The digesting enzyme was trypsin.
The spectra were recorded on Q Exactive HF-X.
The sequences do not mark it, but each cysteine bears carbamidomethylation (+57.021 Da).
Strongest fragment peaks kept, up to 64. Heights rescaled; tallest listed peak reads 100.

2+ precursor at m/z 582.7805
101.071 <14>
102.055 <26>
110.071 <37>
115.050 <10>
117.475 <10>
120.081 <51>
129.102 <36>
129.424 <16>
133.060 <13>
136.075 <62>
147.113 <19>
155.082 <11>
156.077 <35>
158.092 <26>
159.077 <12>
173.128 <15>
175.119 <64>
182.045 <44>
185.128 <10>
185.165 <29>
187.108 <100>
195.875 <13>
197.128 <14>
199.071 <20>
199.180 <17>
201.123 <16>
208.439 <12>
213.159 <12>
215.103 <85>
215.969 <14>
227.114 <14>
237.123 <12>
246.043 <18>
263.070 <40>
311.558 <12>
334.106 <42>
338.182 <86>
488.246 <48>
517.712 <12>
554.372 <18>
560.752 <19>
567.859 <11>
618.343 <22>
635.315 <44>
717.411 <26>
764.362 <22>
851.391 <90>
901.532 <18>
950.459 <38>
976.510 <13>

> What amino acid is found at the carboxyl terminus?
Arginine [R].

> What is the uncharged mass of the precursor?
Taking the proton mass 1.00728 off the m/z and then multiplying by 2 gives 1163.546 Da.

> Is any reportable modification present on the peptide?
No reportable modification.

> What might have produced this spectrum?
DVVSEFPTDR (confidence 99%)

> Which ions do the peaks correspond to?
  102.055 E immonium
  120.081 F immonium
  158.092 y1-NH3
  175.119 y1
  187.108 a2
  215.103 b2
  488.246 y4
  635.315 y5
  764.362 y6
  851.391 y7
  950.459 y8

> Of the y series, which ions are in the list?
y1, y4, y5, y6, y7 and y8.